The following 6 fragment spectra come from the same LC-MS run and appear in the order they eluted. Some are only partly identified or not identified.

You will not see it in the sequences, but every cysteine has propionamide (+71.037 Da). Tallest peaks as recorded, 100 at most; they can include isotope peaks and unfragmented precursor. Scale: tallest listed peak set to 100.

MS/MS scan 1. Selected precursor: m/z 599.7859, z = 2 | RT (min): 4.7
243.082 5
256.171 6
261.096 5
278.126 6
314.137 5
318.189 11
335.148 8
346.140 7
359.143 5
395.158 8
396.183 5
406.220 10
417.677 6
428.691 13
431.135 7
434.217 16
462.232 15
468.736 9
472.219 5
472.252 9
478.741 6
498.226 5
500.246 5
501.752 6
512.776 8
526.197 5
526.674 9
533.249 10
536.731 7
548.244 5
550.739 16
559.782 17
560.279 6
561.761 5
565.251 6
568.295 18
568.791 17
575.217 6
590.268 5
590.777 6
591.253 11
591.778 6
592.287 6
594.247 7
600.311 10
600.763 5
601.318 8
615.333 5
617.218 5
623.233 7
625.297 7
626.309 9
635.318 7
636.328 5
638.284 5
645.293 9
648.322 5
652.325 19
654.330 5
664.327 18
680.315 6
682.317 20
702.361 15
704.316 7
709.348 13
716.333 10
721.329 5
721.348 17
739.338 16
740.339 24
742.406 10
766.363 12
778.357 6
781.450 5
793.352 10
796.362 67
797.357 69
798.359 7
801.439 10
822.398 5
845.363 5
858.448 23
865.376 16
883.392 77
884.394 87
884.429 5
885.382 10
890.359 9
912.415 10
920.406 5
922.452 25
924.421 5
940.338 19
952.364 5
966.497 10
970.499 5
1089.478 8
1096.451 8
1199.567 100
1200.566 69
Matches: not identified

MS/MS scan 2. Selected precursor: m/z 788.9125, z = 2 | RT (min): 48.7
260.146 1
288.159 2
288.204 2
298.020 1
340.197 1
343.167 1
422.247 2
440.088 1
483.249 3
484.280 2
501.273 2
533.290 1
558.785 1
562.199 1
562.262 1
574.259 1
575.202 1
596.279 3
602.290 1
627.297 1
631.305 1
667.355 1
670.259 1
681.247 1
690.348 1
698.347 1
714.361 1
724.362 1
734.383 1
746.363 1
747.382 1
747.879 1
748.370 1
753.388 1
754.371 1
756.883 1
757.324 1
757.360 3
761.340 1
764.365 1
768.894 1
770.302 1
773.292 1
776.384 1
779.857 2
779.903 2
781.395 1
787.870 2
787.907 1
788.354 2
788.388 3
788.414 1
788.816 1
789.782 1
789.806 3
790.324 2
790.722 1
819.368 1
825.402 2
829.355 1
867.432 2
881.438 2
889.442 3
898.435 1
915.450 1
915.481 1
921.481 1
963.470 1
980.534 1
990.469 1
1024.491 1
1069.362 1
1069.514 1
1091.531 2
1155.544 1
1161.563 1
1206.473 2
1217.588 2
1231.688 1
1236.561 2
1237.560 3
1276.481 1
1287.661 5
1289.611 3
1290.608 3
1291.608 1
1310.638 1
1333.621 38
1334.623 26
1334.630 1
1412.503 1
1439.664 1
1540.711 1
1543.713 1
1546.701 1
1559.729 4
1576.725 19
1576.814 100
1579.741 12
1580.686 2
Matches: unassigned

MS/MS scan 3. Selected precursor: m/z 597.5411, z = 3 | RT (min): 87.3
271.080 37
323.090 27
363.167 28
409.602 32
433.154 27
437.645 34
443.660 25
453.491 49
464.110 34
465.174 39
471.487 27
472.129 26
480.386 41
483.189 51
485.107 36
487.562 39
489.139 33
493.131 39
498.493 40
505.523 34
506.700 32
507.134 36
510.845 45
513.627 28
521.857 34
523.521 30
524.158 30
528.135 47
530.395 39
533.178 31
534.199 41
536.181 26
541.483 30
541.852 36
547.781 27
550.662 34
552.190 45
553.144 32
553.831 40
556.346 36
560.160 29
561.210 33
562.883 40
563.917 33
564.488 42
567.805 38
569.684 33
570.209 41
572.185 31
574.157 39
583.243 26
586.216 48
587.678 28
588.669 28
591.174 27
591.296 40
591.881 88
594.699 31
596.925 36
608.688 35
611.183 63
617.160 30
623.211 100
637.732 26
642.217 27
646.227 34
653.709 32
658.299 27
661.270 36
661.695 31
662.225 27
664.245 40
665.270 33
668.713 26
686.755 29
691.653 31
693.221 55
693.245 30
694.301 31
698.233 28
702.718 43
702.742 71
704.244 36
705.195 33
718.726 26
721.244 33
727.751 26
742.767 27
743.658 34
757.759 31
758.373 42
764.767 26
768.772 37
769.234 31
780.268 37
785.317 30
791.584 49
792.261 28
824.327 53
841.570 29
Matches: not identified

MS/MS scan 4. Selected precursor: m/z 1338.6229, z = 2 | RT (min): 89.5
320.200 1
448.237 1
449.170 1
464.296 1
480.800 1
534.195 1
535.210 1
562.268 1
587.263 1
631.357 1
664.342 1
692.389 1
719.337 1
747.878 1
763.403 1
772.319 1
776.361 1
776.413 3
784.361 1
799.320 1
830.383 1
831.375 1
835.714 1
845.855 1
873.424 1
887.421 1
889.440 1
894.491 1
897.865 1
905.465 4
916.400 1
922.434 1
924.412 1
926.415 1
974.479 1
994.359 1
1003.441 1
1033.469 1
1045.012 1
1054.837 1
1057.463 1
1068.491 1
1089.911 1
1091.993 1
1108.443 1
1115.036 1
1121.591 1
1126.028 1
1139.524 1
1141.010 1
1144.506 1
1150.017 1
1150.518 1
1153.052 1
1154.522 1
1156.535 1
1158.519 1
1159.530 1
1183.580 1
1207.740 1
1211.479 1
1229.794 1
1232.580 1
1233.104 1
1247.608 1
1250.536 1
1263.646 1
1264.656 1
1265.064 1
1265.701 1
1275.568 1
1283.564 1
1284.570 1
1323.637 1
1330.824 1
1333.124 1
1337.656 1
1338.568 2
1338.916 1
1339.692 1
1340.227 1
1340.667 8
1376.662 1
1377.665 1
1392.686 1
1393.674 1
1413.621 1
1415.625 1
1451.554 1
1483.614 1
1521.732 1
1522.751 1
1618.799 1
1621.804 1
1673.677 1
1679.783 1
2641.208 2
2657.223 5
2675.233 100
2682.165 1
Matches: no confident match

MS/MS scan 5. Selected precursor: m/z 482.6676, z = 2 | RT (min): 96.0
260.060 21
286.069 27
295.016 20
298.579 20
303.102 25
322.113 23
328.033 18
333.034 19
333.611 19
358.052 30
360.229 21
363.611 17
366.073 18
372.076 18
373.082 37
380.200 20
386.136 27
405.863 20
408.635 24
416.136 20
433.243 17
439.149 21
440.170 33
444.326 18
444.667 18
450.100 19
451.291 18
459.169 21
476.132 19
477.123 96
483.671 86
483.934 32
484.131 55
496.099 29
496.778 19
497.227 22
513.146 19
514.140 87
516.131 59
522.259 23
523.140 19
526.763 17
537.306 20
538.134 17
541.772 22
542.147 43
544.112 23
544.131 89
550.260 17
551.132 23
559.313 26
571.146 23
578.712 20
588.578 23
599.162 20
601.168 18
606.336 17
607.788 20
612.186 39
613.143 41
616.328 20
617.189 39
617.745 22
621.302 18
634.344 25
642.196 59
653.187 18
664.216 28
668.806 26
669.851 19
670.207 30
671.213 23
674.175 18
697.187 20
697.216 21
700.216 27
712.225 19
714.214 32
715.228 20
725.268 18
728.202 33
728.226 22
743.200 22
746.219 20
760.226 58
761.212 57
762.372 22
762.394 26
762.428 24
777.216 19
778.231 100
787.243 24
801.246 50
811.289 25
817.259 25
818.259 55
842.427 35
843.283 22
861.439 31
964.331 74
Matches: not identified

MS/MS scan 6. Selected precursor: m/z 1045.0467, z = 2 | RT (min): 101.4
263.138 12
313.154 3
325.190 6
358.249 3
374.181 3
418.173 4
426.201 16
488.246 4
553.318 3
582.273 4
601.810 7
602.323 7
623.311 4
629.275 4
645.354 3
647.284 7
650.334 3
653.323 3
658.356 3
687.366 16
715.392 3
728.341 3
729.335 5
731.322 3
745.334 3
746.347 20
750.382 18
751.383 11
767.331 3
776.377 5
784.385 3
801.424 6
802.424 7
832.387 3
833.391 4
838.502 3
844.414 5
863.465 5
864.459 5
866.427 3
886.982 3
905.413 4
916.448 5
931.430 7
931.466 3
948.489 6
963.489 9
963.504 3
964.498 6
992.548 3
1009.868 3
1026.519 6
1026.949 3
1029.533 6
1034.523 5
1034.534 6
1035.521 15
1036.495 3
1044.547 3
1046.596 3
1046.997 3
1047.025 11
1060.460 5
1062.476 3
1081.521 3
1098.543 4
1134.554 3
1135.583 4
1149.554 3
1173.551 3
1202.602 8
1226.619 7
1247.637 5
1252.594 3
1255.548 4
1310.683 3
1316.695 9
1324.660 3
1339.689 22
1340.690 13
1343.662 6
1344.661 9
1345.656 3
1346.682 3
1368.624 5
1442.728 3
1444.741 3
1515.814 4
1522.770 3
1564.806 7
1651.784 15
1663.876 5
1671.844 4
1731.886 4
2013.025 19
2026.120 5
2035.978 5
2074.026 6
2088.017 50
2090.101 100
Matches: no confident match
Several fragments fit a peptide of similar m/z: GSCVTQVGLLESVYEMFR (2+, m/z 1045.01): b4+ 418.173, y4+ 582.273, b6+ 647.284, y5+ 745.334, b7+ 746.347, y7+ 931.430, b10+ 1029.533, y11+ 1343.662, y12+ 1442.728, y14+ 1671.844

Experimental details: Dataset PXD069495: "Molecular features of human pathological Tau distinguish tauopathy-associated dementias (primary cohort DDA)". The biological material was derived from Homo sapiens. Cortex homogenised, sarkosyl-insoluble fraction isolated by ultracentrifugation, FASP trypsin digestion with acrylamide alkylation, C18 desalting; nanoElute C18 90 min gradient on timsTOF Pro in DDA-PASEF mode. Recorded for this sample: material: cerebral cortex; clinical group: chronic traumatic encephalopathy; extract: sarkosyl-insoluble fraction. Proteins were digested with trypsin. These spectra were measured on timsTOF Pro.